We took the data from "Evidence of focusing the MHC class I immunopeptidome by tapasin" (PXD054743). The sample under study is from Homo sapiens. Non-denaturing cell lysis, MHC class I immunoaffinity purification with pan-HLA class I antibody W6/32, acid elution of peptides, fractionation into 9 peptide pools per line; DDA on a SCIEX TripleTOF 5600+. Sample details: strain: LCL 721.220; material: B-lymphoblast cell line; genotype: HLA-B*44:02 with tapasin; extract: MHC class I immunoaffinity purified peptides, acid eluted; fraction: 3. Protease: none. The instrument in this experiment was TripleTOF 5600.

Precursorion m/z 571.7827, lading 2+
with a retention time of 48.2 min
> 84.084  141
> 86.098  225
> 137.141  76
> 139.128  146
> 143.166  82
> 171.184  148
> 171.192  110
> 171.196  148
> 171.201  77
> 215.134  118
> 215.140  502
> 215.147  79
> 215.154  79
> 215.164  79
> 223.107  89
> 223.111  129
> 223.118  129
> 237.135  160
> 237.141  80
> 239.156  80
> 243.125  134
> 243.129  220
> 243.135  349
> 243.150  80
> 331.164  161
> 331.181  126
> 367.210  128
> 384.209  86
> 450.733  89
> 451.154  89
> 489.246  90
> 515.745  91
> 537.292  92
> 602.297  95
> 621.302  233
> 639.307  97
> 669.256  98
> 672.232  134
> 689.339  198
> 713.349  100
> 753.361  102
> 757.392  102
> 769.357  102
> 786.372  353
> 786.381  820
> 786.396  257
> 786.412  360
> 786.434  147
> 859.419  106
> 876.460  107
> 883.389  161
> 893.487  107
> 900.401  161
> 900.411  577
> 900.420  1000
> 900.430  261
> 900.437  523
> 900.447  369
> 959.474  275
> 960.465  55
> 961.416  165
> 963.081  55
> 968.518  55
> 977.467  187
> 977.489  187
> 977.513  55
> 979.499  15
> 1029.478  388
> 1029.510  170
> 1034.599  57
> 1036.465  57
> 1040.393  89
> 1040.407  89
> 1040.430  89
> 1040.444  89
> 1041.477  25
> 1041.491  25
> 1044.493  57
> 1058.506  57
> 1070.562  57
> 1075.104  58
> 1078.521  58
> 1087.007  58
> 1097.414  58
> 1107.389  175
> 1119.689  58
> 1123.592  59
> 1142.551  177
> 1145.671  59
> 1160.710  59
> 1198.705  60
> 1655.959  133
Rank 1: LENPRFYGF [confident]
Theoretical neutral mass: 1141.5556 Da | Protein: DNA mismatch repair protein Mlh3 (MLH3, Q9UHC1) | Protein positions: 84-92 | Species: Homo sapiens | Residues the ladder does not order: R5-F6
Peaks accounted for:
- 223.11: y_2
- 689.34: y_5
- 786.40: y_6
- 900.44: y_7
- 1029.48: y_8
- 243.14: b_2
- 757.39: b_6
- 977.49: b_8
- 489.25: b_8²⁺
- 769.36: y_6-NH3
- 959.47: b_8-H2O
- 960.47: b_8-NH3
- 215.14: a_2
- 86.10: imm L/I